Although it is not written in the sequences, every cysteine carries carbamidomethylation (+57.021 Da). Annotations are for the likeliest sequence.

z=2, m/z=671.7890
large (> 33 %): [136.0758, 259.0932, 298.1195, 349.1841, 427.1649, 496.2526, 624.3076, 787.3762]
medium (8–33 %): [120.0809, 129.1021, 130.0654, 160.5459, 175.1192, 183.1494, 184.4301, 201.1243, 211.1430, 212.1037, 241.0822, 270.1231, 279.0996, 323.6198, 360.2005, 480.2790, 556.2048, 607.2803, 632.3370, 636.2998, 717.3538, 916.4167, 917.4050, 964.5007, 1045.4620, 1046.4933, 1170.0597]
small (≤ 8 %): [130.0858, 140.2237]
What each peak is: y(1) +R = 175.1192; y(3) +SS = 349.1841; y(4) +F = 496.2526; y(5) +Q = 624.3076; y(6) +Y = 787.3762; y(7) +E = 916.4167; y(8) +E = 1045.4620; b(2) +(pyro)-QW = 298.1195; b(3) +E = 427.1649; b(4) +E = 556.2048; y(5)-17 = 607.2803; a(2) = 270.1231; internal EE-18 = 241.0822; internal EE = 259.0932; immonium F = 120.0809; immonium Y = 136.0758
Putative IDs:
#1 (pyro)-QWEEYQFSSR	confident, 99%
Modified residues: cyclisation to pyroglutamate on the N-terminus
Formula: C61H79N15O20
Calculated monoisotopic mass: 1341.5626 Da
Precursor error: +0.6 ppm
Intensity explained: 73%
Observed mass: 1341.563 Da

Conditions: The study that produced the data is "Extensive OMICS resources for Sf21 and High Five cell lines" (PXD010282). Species in the dataset: Spodoptera frugiperda and Trichoplusia ni. For digestion, trypsin was used. Note that fragments of known charge are reported as if singly charged.